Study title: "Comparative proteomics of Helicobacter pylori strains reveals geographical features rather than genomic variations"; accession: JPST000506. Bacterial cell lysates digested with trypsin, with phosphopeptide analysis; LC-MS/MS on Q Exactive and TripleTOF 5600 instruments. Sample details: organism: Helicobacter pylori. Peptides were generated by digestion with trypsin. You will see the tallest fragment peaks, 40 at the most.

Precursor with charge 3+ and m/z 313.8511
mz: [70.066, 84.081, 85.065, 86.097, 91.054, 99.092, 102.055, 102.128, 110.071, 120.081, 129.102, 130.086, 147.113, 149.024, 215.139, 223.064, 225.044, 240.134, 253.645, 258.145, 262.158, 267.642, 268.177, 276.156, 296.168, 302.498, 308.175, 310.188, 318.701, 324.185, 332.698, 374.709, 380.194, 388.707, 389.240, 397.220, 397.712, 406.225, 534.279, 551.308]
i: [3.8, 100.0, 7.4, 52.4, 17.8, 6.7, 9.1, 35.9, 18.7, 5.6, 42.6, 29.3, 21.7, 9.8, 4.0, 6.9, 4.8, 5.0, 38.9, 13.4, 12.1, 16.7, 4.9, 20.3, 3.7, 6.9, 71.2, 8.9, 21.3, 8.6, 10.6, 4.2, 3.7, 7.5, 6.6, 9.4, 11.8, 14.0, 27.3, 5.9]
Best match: KREHLEK 0.95
Theoretical neutral mass: 938.5298 Da | Error: +1.8 ppm | Share of listed intensity explained: 71% | Bonds covered: 4 of 6 | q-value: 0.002 | Neutral mass: 938.531 Da | Order taken from the database: R2-H4
Fragment annotation: imm(K-NH3) (84.08), p-NH3+++ (308.18), imm(L/I) (86.10), y(1)-H2O (129.10), y(1)-NH3 (130.09), b(4)-NH3 (534.28), y(1) (147.11), y(2) (276.16), imm(H) (110.07), b(4)-NH3++ (267.64), y(6)++ (406.23), y(2)-H2O (258.15), y(6)-NH3++ (397.71), b(5)++ (332.70), b(6)++ (397.22), imm(E) (102.06), b(5)-NH3++ (324.19), b(6)-NH3++ (388.71), y(3) (389.24), b(4) (551.31), b(2)-NH3 (268.18), internal-EHL (380.19)